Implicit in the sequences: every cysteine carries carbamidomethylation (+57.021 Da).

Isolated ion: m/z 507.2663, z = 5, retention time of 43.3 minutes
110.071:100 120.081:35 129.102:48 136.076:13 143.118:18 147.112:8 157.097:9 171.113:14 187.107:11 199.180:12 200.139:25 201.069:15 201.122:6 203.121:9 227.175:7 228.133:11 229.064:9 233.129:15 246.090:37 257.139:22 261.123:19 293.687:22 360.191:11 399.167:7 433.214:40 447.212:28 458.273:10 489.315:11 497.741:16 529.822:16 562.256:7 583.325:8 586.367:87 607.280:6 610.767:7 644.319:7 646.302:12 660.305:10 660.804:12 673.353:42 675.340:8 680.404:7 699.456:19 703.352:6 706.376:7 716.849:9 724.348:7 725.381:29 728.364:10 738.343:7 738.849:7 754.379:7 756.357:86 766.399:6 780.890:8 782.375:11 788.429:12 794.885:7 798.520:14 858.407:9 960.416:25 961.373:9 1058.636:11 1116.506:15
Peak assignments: 147.11 = y1 +K | 489.32 = y4 +SVR | 586.37 = y5 +P | 293.69 = y5^2 | 699.46 = y6 +L | 798.52 = y7 +V | 1058.64 = y9 +PY | 529.82 = y9^2 | 673.35 = y18^3 | 706.38 = y19^3 +V | 725.38 = y20^3 +G | 246.09 = b2 +MN | 129.10 = y1-18 | 229.06 = b2-17 | 399.17 = b4-17 | 228.13 = int VGA | 360.19 = int PYV | 136.08 = Imm-Y
Peptide call: MNLGVGAYRDDN[Ammonia-loss]GKPYVLPSVRK, 0.30
Measured neutral mass: 2531.295 Da

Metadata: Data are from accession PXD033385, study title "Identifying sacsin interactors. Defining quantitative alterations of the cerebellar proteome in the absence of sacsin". The study covers Homo sapiens and Mus musculus. The enzyme used for digestion was trypsin. Fragmentation = HCD.